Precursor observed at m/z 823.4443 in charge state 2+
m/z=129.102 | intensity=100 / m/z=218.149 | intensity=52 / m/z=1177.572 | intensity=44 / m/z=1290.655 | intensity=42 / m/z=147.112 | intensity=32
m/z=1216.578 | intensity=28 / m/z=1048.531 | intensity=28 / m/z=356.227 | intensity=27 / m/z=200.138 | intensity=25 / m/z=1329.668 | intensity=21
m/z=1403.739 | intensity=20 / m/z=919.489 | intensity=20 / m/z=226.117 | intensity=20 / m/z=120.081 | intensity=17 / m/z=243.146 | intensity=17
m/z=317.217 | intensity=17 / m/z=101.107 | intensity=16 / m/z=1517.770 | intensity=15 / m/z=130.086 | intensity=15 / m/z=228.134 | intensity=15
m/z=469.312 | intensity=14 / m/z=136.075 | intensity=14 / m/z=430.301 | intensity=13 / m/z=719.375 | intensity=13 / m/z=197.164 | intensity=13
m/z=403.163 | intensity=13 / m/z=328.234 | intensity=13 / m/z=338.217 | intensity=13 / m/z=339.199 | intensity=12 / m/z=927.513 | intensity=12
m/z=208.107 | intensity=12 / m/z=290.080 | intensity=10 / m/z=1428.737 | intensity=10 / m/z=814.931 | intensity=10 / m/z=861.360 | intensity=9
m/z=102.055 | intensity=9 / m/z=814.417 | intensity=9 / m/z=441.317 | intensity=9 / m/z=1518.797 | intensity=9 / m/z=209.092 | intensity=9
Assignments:
y1 +K: 147.112
y2 +A: 218.149
y3 +V: 317.217
y4 +L: 430.301
y6 +C[+57.0215]E: 719.375
y8 +SL: 919.489
y9 +E: 1048.531
y10 +E: 1177.572
y11 +L: 1290.655
y12 +I: 1403.739
y13 +N: 1517.770
b2 +KN: 243.146
b3 +I: 356.227
b4 +L: 469.312
b8: 927.513
b10 +C[+57.0215]E: 1216.578
b11 +L: 1329.668
b12 +V: 1428.737
y1-H2O: 129.102
y1-NH3: 130.086
y2-H2O: 200.138
b2-NH3: 226.117
b3-H2O: 338.217
b3-NH3: 339.199
a1: 101.107
a3: 328.234
a4: 441.317
precursor-NH3^2+: 814.931
internal NI: 228.134
internal C[+57.0215]E: 290.080
internal LC[+57.0215]E: 403.163
immonium E: 102.055
Best match: KNILEESLC[+57.0215]ELVAK (99%)
Formula: C71H124N18O24S
Precursor mass error: -1.0 ppm
Explained intensity: 88%
Source protein: DNA-dependent protein kinase catalytic subunit (PRKDC, P78527)
Neutral mass: 1644.874 Da

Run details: Species: Homo sapiens. Anti-Flag affinity purification from Flag-TMEM216 293FT cell extracts, SDS-PAGE with Coomassie staining, band excision, trypsin digestion, nanoLC-MS/MS on Q Exactive, MASCOT search. The sample: strain: 293FT; material: cells; genotype: Flag-TMEM216 expression; treatment: Flag pull-down, bait TMEM216; extract: anti-Flag affinity eluate, SDS-PAGE gel band. The proteins were cleaved with trypsin. The peptide ions were fragmented by HCD; the mass spectrometer was Q Exactive.